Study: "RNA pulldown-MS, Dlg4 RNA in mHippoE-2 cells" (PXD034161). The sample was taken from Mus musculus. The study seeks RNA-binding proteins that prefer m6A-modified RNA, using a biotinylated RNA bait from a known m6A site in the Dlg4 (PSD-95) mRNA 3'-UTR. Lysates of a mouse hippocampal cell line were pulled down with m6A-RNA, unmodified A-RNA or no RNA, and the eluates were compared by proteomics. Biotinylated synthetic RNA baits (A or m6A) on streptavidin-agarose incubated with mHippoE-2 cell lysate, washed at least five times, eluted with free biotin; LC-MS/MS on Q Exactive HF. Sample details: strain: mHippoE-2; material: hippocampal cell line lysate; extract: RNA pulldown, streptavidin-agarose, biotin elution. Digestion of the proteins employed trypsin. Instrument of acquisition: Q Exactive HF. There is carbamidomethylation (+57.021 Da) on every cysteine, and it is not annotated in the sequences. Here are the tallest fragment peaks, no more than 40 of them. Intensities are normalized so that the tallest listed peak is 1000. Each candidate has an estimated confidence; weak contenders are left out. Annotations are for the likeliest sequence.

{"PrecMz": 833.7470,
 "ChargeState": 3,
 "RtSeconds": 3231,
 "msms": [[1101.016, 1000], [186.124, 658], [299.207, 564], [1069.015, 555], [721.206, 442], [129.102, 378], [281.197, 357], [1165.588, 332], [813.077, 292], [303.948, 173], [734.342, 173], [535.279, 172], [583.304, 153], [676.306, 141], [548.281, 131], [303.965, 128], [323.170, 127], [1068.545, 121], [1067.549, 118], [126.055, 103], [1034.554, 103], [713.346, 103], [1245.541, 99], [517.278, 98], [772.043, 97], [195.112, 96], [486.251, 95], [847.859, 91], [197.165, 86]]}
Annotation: 1101.016 y18++; 186.124 b2; 299.207 b3; 1069.015 y18-CH4SO++; 281.197 b3-H2O; 1165.588 b11; 734.342 y18+++; 583.304 b11++; 517.278 b10-NH3++; 772.043 y19+++
Best hit: GKLPGQERPSDDHFVQIM[Oxidation]CIR, probability 60%